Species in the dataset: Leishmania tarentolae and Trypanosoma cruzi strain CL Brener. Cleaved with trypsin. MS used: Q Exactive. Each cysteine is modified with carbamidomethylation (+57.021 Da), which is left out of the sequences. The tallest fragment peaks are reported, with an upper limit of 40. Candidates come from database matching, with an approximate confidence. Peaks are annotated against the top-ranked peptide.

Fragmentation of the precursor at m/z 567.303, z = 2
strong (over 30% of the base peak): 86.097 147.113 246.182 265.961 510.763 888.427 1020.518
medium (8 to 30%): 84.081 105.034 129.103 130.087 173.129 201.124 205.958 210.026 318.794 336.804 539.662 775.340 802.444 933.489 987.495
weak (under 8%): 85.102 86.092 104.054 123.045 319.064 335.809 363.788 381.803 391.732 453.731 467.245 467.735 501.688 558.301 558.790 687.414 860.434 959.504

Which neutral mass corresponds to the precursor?
A neutral mass of 1132.591 Da follows from (m/z − 1.00728) × 2.

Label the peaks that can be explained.
147.113 is y1+; 246.182 is y2+; 687.414 is y6+; 802.444 is y7+; 933.489 is y8+; 467.245 is y8++; 1020.518 is y9+; 510.763 is y9++; 201.124 is b2+; 888.427 is b8+; 987.495 is b9+; 129.103 is y1-H2O+; 130.087 is y1-NH3+; 173.129 is a2+; 860.434 is a8+; 959.504 is a9+; 558.301 is precursor-H2O++; 558.790 is precursor-NH3++; 84.081 is immonium K-NH3; 86.097 is immonium L/I; 104.054 is immonium M

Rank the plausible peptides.
ISMDRVGEVK (confidence 99%)

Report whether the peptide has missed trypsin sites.
1, C-terminal to R5.

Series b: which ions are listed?
b2, b8 and b9.

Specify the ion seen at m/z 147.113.
The m/z 147.113 peak is y1+, meaning the last residue (K), charge 1+.